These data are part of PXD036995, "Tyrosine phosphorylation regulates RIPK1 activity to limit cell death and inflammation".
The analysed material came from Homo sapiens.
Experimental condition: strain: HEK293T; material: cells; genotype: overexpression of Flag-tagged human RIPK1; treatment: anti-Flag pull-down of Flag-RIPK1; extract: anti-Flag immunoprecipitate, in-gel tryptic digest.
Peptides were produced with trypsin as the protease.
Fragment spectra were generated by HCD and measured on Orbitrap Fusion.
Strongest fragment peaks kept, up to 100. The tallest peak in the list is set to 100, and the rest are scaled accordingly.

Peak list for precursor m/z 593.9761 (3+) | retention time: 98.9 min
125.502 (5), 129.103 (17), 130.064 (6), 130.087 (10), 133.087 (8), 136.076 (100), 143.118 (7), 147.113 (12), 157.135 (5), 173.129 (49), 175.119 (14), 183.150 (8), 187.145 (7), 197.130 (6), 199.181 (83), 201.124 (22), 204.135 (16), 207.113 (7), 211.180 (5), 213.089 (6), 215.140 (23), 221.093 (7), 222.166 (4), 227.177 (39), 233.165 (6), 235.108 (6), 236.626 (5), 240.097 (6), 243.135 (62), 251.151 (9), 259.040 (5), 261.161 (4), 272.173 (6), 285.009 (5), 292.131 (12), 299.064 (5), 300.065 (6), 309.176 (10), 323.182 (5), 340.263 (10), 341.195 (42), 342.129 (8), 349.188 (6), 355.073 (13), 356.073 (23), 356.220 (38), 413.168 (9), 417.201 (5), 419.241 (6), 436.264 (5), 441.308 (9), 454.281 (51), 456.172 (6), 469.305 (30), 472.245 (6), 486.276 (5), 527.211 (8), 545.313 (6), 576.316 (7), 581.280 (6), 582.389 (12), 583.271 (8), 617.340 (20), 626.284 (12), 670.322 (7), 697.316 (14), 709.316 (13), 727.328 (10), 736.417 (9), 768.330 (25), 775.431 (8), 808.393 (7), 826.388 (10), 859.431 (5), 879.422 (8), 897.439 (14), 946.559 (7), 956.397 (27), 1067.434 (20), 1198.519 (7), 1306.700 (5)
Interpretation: IILEIIEGMC[Trioxidation]YLHGK, 90%
Modified residues: trioxidation on C10 | Chemical formula: C79H130N18O24S2 | Calculated monoisotopic mass: 1778.8947 Da | Precursor error: +6.6 ppm | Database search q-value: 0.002 | Protein: Receptor-interacting serine/threonine-protein kinase 1 (RIPK1, Q13546) | Measured neutral mass: 1778.906 Da
Assignments: y1-H2O at 129.103; y1-NH3 at 130.087; immonium Y at 136.076; y1 at 147.113; a2 at 199.181; y2 at 204.135; int(LE-CO) at 215.140; b2 at 227.177; int(LE) at 243.135; int(LH) at 251.151; y5++ at 309.176; y3-H2O at 323.182; b3 at 340.263; y3 at 341.195; int(ILE) at 356.220; a4 at 441.308; y4 at 454.281; b4 at 469.305; b5 at 582.389; y5 at 617.340; y6 at 768.330; b14-H2O++ at 808.393; y8 at 956.397; y9-H2O at 1067.434; y10 at 1198.519